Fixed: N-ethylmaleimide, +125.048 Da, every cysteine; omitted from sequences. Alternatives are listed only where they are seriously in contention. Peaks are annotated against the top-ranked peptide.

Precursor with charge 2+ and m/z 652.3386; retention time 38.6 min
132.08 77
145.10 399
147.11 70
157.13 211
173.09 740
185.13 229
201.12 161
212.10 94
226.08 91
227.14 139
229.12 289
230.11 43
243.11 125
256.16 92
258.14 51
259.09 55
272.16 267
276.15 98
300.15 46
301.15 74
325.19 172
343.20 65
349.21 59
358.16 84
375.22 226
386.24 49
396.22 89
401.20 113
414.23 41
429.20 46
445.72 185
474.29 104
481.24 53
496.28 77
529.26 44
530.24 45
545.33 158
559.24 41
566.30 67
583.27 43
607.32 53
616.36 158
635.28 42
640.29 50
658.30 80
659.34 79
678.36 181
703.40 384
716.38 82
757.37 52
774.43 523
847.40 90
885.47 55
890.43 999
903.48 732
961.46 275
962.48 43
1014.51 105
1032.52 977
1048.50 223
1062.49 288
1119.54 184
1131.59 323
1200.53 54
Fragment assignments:
m/z 147.11: y1 +K
m/z 276.15: y2 +E
m/z 375.22: y3 +V
m/z 474.29: y4 +V
m/z 545.33: y5 +A
m/z 616.36: y6 +A
m/z 703.40: y7 +S
m/z 774.43: y8 +A
m/z 903.48: y9 +E
m/z 1032.52: y10 +E
m/z 1131.59: y11 +V
m/z 566.30: y11²⁺
m/z 173.09: b2 +TA
m/z 272.16: b3 +V
m/z 401.20: b4 +E
m/z 530.24: b5 +E
m/z 258.14: y2-H2O
m/z 343.20: y7-H2O²⁺
m/z 885.47: y9-H2O
m/z 1014.51: y10-H2O
m/z 583.27: b6-H2O
m/z 145.10: a2
m/z 201.12: int. VE-CO
m/z 212.10: int. ASA-H2O
m/z 229.12: int. VE
m/z 230.11: int. ASA
m/z 259.09: int. EE
m/z 300.15: int. AVE
m/z 301.15: int. ASAA
m/z 358.16: int. VEE
m/z 429.20: int. AVEE
Top hit: TAVEEASAAVVEK - near certain, 99%
Mods: none
Monoisotopic mass: 1302.6667 Da
Error: -3.1 ppm
Share of listed intensity explained: 59%
Precursor neutral mass: 1302.663 Da

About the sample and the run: Species in the dataset: Yarrowia lipolytica and Rhodotorula toruloides. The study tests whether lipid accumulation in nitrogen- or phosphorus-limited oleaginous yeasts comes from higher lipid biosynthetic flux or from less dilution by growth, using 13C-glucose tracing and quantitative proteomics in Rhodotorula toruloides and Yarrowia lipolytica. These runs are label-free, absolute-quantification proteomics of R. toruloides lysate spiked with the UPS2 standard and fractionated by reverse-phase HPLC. The protein sample was treated with trypsin for digestion. Frag. method: HCD.